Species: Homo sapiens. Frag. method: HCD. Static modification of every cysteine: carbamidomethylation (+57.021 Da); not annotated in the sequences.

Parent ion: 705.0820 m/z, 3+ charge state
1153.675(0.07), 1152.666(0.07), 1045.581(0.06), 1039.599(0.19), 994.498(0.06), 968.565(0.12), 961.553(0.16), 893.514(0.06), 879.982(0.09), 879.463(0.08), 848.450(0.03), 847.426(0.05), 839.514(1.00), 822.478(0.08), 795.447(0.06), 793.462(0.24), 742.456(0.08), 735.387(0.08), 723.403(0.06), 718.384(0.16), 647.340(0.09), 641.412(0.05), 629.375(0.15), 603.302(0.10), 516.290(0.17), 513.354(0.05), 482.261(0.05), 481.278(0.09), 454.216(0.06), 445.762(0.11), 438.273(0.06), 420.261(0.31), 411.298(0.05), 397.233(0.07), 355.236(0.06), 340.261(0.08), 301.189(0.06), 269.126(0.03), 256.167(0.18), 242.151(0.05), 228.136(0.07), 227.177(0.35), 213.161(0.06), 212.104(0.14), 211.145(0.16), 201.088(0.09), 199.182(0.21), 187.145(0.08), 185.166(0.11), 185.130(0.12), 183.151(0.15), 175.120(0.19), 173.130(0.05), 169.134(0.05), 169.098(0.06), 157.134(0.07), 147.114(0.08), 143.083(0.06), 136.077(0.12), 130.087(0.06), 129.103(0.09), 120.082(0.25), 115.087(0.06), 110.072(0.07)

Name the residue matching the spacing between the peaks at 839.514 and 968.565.
The step is 129.051; glutamate (E) has residue mass 129.043 and matches it.

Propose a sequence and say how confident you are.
{"ILIAGGPGNPALAEPLIQNVR": "99%"}

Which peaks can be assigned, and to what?
157.13 internal IA-CO | 169.10 internal PA | 175.12 y1 | 183.15 internal PL-CO | 185.13 internal IA | 199.18 a2 | 201.09 internal AE | 211.15 internal PL | 212.10 internal NP | 227.18 b2 | 242.15 internal IQ | 256.17 internal ALA | 269.13 internal PGN | 340.26 b3 | 355.24 internal LIQ | 411.30 b4 | 420.26 y7²⁺ | 482.26 internal PALAE | 516.29 y4 | 629.38 y5 | 742.46 y6 | 793.46 b9 | 822.48 y7-NH3 | 839.51 y7 | 961.55 b11 | 968.57 y8 | 1039.60 y9